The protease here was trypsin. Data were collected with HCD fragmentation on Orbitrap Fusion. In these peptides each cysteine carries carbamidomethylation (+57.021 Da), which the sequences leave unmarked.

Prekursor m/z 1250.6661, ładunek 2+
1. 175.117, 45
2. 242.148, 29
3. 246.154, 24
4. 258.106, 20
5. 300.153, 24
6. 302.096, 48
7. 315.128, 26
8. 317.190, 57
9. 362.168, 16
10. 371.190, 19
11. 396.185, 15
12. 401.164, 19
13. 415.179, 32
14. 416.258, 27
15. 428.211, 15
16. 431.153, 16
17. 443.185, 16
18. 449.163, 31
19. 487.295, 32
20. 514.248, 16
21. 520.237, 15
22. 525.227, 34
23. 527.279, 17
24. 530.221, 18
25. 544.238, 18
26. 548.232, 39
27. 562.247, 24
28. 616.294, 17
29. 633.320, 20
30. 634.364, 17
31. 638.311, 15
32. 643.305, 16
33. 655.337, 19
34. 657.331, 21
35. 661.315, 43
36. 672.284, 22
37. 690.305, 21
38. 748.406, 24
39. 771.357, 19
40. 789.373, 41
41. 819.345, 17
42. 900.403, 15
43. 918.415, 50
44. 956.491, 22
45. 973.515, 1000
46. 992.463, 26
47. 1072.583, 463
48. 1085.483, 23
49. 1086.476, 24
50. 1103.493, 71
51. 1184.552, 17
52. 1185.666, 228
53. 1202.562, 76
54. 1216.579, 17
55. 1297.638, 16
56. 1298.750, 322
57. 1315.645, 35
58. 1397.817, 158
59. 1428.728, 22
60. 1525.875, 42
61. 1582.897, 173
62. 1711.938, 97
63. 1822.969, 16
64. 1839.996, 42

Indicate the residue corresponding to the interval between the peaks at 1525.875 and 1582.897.
The observed gap, 57.022, agrees with the residue mass of glycine (G), 57.021.

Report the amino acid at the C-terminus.
That is arginine (R).

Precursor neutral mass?
2499.318 Da, the result of (m/z minus 1.00728) times 2.

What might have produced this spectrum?
- VFDGELQEGQVLIVPQNFAVAAR - 99%

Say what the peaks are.
175.117 -> y1, 242.148 -> int(LQ), 246.154 -> y2, 258.106 -> int(QE), 300.153 -> int(GEL), 302.096 -> int(DGE), 315.128 -> int(QEG), 317.190 -> y3, 362.168 -> b3, 371.190 -> int(ELQ), 415.179 -> int(DGEL), 416.258 -> y4, 428.211 -> int(GELQ), 443.185 -> int(QEGQ), 449.163 -> int(FDGE), 487.295 -> y5, 520.237 -> a5, 530.221 -> b5-H2O, 548.232 -> b5, 633.320 -> a6, 634.364 -> y6, 643.305 -> b6-H2O, 657.331 -> int(PQNFAV), 661.315 -> b6, 748.406 -> y7, 771.357 -> b7-H2O, 789.373 -> b7, 900.403 -> b8-H2O, 918.415 -> b8, 956.491 -> y9-NH3, 973.515 -> y9, 1072.583 -> y10, 1085.483 -> b10-H2O, 1086.476 -> b10-NH3, 1103.493 -> b10, 1184.552 -> b11-H2O, 1185.666 -> y11, 1202.562 -> b11, 1297.638 -> b12-H2O, 1298.750 -> y12, 1315.645 -> b12, 1397.817 -> y13, 1428.728 -> b13, 1525.875 -> y14, 1582.897 -> y15, 1711.938 -> y16, 1822.969 -> y17-NH3, 1839.996 -> y17

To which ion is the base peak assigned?
m/z 973.515 represents y9, namely the last 9 residues (PQNFAVAAR), charge 1+.

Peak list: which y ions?
y1, y2, y3, y4, y5, y6, y7, y9, y10, y11, y12, y13, y14, y15, y16 and y17.

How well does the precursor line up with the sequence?
Against the calculated m/z of 1250.6634, the error is +2.2 ppm.